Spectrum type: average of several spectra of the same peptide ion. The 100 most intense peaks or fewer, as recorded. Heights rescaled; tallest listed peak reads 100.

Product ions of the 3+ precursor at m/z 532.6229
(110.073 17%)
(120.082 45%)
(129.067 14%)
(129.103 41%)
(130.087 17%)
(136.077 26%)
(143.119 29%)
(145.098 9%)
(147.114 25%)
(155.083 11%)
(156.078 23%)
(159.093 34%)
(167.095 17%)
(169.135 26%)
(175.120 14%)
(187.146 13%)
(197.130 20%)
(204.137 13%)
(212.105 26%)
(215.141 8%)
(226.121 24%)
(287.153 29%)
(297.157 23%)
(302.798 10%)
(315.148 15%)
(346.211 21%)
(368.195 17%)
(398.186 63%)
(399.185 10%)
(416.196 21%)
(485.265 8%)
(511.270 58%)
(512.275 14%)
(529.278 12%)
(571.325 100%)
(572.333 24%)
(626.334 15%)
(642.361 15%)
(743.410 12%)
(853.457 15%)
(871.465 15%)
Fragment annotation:
- y(1)+, 147.11
- y(2)+, 204.14
- y(4)+, 346.21
- y(6)+, 571.33
- y(7)+, 642.36
- y(8)+, 743.41
- y(10)+, 871.47
- b(1)+, 129.07
- b(2)+, 315.15
- b(3)+, 416.20
- b(4)+, 529.28
- b(5)+, 626.33
- b(8)+, 853.46
- y(1)-H2O+, 129.10
- y(1)-NH3+, 130.09
- b(3)-H2O+, 398.19
- b(4)-H2O+, 511.27
- a(2)+, 287.15
- int PV-CO, 169.14
- int TI-CO, 187.15
- int PV, 197.13
- int TI, 215.14
- int PQ, 226.12
- int APQ, 297.16
- int APQA, 368.20
- W immonium, 159.09
- b(3)-H2O+ M+1, 399.19
- b(4)-H2O+ M+1, 512.28
- y(6)+ M+1, 572.33
Match: [Carbamidomethyl]-AWTIPVGATAPQAAGK
Probability correct: 99%
Modified residues: carbamidomethylation on the N-terminus
Chemical formula: C72H114N20O21
Matched intensity: 75%
Cleavages seen: 12 of 15
From protein: Ribosome-binding ATPase YchF (ychF, P0ABU2)
Position in protein: 292-307
Species: Escherichia coli
Residues whose order the peaks leave open: G7-A8, P11-Q12

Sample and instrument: Source species: Escherichia coli. Fragmentation technique: HCD.